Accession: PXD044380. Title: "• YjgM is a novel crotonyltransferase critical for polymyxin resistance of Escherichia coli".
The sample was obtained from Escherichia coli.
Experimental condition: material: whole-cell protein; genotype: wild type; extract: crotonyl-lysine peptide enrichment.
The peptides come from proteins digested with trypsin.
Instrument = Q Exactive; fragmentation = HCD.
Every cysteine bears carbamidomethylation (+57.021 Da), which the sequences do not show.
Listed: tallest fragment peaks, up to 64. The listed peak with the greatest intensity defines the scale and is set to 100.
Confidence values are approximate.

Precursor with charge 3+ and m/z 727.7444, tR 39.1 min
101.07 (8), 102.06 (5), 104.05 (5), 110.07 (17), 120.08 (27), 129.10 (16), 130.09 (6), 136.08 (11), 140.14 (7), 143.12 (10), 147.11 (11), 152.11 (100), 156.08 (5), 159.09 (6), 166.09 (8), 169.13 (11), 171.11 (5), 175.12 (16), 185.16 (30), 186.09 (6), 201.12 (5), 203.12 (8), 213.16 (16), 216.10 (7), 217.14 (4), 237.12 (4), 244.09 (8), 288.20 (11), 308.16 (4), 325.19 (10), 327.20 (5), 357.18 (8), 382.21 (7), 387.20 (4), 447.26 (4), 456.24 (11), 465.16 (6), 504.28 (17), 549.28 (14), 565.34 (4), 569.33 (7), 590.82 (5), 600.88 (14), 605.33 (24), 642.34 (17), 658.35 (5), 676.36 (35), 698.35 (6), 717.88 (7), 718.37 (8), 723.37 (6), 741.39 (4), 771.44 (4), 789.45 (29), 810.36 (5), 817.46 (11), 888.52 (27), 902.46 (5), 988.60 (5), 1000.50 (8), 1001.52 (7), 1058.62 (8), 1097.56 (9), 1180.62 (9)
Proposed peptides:
1) VINELTEK[Crotonyl]QGIVLATGGGSVK	99%
Elemental formula: C96H165N25O32
Monoisotopic mass: 2180.2052 Da
Share of listed intensity explained: 41%
Bond coverage: 13 of 20
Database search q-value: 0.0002
Organism: Escherichia coli
Precursor neutral mass: 2180.211 Da
Order not shown by the fragments: V1-I2, T6-Q9, G17-V20
Fragment annotation: 101.07: immonium Q; 102.06: immonium E; 129.10: y1-H2O; 130.09: y1-NH3; 147.11: y1; 185.16: a2; 213.16: b2; 216.10: internal-TGG; 327.20: b3; 357.18: internal-INE; 382.21: internal-K[Crotonyl]QG; 447.26: y5; 456.24: b4; 504.28: y6; 569.33: b5; 590.82: b10++; 605.33: y7; 658.35: y8-H2O; 676.36: y8; 771.44: y9-H2O; 789.45: y9; 888.52: y10; 1058.62: y12; 1180.62: b10